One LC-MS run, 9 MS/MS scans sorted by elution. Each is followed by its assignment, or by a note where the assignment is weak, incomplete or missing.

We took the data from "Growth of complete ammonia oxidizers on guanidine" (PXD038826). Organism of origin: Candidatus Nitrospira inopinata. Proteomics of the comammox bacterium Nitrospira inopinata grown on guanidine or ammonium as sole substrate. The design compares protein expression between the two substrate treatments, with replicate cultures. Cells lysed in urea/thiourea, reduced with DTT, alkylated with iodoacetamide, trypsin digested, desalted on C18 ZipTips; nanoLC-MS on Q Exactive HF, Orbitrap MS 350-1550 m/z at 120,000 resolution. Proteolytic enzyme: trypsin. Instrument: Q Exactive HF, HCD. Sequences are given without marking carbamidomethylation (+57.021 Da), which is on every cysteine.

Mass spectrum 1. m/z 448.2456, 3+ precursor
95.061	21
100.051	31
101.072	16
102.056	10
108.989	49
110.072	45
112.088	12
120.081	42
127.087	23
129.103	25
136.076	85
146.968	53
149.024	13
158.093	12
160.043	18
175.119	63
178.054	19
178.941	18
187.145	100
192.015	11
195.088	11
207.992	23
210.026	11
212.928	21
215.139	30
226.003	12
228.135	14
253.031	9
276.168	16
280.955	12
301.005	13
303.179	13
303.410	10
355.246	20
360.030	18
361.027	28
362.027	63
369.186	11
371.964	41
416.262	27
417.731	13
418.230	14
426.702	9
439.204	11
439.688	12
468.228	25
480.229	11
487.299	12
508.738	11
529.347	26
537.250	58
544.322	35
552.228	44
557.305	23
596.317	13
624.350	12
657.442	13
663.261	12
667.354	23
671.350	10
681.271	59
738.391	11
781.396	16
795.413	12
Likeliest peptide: RVVSDNQGALQR (confidence 90%)
Explained peaks: 101.072 is imm. Q, 112.088 is imm. R-17, 158.093 is y1-17, 175.119 is y1, 303.179 is y2, 355.246 is b3, 416.262 is y3, 487.299 is y4, 544.322 is y5, 557.305 is b5, 671.350 is b6, 781.396 is b7-18

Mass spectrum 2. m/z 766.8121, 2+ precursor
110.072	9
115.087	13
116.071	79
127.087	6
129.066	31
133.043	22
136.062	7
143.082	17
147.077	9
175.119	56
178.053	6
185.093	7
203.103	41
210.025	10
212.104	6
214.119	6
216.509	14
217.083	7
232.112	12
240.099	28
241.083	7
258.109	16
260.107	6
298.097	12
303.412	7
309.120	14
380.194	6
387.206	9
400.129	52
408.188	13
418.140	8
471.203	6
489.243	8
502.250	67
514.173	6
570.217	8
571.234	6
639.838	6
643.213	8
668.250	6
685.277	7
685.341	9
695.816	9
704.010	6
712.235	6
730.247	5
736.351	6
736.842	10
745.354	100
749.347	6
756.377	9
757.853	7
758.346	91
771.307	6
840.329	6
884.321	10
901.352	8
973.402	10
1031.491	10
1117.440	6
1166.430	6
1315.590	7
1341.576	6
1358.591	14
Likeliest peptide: unknown

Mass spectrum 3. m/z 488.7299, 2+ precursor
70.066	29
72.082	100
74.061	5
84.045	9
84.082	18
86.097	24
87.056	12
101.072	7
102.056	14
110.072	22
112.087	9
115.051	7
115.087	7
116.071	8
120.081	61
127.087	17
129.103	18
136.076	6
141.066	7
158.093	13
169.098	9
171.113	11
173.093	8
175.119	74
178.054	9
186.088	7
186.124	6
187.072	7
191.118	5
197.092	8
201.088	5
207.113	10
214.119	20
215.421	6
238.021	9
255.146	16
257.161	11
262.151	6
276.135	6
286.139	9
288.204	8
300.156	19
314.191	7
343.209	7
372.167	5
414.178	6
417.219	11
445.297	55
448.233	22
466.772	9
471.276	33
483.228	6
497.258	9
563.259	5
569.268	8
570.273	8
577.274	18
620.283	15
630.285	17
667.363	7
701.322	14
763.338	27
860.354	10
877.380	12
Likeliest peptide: VNGEEWSR (confidence 95%)
Explained peaks: 72.082 is imm. V, 84.045 is imm. E-18, 87.056 is imm. N, 102.056 is imm. E, 112.087 is imm. R-17, 158.093 is y1-17, 175.119 is y1, 186.124 is a2, 197.092 is b2-17, 214.119 is b2, 262.151 is y2, 448.233 is y3, 577.274 is y4, 763.338 is y6, 860.354 is y7-17, 877.380 is y7

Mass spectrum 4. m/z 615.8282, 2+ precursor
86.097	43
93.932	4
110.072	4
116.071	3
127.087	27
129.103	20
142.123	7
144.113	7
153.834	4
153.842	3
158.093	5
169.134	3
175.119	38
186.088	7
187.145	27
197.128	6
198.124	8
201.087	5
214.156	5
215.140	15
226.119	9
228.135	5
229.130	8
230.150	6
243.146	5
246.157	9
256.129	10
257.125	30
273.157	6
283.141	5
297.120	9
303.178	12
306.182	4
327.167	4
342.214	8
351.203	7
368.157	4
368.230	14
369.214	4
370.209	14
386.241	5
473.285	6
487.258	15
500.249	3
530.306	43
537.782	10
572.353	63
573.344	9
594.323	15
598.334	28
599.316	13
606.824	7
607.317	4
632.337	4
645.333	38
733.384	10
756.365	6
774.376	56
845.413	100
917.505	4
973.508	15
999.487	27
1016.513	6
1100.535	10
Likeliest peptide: QGQALTASEVAR (confidence 65%)
Explained peaks: 86.097 is imm. L/I, 158.093 is a2, 175.119 is y1, 186.088 is b2, 229.130 is y2-17, 246.157 is y2, 297.120 is b3-17, 368.157 is b4-17, 599.316 is b6, 606.824 is prec-18(2+), 607.317 is prec-17(2+), 632.337 is y6, 733.384 is y7, 917.505 is y9

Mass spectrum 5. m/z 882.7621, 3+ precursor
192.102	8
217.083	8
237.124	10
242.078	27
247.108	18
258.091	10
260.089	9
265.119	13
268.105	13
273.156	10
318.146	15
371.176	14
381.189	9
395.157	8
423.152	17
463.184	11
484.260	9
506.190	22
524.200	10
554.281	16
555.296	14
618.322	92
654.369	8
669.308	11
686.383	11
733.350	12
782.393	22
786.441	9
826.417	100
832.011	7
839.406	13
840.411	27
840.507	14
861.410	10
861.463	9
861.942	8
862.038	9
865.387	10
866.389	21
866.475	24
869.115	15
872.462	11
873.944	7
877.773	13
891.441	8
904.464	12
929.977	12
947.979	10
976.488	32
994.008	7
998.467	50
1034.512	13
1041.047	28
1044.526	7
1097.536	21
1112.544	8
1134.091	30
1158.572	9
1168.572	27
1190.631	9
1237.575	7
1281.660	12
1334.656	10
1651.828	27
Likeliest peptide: none found

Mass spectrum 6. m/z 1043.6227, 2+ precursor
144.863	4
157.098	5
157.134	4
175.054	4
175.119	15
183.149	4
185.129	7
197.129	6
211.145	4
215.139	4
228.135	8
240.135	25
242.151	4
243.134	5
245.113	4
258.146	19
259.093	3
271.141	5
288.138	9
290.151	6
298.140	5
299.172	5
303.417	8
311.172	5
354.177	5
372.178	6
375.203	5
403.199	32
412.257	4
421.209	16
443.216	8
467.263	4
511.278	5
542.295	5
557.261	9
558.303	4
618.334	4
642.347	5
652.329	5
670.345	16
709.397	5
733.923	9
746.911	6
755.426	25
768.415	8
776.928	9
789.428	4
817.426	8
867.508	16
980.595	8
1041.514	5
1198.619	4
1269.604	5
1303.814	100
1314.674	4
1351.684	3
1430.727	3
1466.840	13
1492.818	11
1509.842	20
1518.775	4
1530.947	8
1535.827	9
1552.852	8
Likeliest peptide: AIEELGGIPLILPLVAGPSAR (confidence 90%)
Explained peaks: 157.134 is a2, 175.119 is y1, 185.129 is b2, 228.135 is int LGG, 372.178 is int IEE, 443.216 is b4, 558.303 is y6, 642.347 is a7, 652.329 is b7-18, 670.345 is b7, 867.508 is y9, 980.595 is y10, 1303.814 is y13, 1530.947 is y16

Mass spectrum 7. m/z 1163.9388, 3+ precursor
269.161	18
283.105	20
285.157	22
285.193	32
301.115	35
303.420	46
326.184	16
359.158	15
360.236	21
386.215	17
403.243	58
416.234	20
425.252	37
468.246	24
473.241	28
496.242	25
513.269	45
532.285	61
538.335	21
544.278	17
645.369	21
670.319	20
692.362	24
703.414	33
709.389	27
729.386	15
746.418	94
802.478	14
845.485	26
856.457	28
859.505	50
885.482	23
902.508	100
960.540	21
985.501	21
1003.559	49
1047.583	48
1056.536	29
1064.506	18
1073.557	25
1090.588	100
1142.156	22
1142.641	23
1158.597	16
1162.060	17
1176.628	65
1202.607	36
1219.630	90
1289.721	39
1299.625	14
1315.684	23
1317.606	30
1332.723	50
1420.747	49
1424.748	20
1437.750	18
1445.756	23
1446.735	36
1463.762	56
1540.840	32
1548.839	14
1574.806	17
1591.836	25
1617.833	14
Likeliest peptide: unidentified

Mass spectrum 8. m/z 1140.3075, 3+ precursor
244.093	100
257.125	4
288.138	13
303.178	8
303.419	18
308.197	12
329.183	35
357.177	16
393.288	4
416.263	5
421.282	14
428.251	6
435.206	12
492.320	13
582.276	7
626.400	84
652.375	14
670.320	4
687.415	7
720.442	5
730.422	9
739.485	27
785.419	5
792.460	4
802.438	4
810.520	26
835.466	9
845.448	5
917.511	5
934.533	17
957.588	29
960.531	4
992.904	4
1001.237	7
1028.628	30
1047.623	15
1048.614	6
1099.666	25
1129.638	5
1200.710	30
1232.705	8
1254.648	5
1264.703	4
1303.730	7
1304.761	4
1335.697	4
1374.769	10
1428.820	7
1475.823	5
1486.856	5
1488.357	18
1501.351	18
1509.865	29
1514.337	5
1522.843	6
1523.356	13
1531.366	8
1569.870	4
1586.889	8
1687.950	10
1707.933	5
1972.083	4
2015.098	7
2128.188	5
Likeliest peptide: no reliable match

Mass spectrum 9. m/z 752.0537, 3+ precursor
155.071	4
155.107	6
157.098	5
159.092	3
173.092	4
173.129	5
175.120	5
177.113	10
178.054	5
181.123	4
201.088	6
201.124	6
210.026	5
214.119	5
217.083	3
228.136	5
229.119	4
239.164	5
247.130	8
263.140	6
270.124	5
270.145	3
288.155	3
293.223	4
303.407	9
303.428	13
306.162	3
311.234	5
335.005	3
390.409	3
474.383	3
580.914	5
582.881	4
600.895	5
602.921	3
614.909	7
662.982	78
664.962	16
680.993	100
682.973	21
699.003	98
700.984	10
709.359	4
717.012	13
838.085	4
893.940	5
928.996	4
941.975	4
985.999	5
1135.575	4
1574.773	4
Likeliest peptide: not identified